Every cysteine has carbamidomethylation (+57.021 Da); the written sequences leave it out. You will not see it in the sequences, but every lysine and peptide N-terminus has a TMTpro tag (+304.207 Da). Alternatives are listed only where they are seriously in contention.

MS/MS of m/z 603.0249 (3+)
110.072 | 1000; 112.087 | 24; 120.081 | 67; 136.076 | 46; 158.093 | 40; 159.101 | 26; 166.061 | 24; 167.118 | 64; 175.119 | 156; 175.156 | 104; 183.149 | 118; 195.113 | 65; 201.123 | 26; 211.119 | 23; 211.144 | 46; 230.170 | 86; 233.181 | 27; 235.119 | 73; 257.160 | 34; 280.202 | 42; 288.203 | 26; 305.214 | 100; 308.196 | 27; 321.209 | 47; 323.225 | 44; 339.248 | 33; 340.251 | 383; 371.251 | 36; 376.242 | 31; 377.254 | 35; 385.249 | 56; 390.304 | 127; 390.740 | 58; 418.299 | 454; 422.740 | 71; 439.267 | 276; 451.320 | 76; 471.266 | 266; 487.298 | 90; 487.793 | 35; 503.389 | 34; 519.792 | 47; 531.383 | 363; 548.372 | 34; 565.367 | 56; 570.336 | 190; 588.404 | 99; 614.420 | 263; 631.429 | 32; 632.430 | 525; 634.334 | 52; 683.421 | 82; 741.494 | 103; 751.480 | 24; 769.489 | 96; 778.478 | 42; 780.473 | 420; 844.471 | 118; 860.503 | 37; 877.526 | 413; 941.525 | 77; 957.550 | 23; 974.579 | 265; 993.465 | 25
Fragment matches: 110.072 immonium H | 112.087 immonium R-NH3 | 158.093 y1-NH3 | 167.118 int(PP-CO) | 175.119 y1 | 183.149 int(PI-CO) | 195.113 int(PP) | 211.144 int(PI) | 235.119 int(HP) | 257.160 y2-NH3 | 305.214 tag ion | 308.196 int(PPI) | 376.242 b4-H2O²⁺ | 385.249 b4²⁺ | 390.304 a1 | 390.740 y8-CH4SO²⁺ | 418.299 b1 | 422.740 y8²⁺ | 439.267 y9-CH4SO²⁺ | 471.266 y9²⁺ | 487.298 y5 | 487.793 y10-CH4SO²⁺ | 503.389 a2 | 519.792 y10²⁺ | 531.383 b2 | 570.336 y6-CH4SO | 614.420 b3-H2O | 632.430 b3 | 634.334 y6 | 683.421 y7-CH4SO | 741.494 a4 | 751.480 b4-H2O | 769.489 b4 | 780.473 y8-CH4SO | 844.471 y8 | 877.526 y9-CH4SO | 941.525 y9 | 974.579 y10-CH4SO
Best match: LLTHPPPIM(+15.99)GGVVR - firm, 99%
Mods: oxidation on M9
Bonds covered: 9 of 13
Neutral mass: 1806.053 Da

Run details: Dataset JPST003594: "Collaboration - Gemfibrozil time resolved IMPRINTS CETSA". Source species: Homo sapiens. Digestion enzyme: trypsin. Fragmentation by HCD; spectra measured on Q Exactive.